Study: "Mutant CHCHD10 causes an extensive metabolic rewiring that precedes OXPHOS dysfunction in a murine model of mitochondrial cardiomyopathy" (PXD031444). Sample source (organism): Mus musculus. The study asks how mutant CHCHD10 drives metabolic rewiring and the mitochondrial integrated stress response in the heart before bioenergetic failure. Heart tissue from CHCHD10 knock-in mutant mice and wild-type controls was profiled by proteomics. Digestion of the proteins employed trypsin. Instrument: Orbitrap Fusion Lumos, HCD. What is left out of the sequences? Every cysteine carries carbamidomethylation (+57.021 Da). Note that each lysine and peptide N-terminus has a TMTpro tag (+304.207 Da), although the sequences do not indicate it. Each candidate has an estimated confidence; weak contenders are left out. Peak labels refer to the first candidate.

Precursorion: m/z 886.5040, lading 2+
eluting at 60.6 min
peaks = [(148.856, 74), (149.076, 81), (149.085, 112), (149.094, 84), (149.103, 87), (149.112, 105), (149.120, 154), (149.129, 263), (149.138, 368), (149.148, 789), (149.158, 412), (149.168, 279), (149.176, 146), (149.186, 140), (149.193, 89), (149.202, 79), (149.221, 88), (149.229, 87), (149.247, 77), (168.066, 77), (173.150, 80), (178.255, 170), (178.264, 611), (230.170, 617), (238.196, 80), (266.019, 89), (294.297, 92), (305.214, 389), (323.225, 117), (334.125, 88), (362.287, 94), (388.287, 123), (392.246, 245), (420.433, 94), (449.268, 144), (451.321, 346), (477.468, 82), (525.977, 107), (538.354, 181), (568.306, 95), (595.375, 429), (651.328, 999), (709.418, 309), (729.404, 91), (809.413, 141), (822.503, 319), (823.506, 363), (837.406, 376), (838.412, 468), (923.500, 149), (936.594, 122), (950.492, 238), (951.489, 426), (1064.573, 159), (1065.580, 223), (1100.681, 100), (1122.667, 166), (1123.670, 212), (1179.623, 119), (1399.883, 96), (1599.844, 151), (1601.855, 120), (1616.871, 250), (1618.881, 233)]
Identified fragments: [(451.321, "y1"), (538.354, "y2"), (595.375, "y3"), (709.418, "y4"), (822.503, "y5"), (392.246, "b1"), (449.268, "b2"), (651.328, "b4"), (837.406, "b5"), (950.492, "b6"), (809.413, "a5"), (305.214, "intact tag")]
Likeliest peptide: SGSDWILNGSK - 90%
Mods: only the fixed ones
Calculated monoisotopic mass: 1770.9761 Da
Share of listed intensity explained: 30%
Cleavages seen: 9 of 10
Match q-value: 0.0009
Species: Mus musculus
Observed mass: 1770.993 Da
Residues whose order the peaks leave open: S3-D4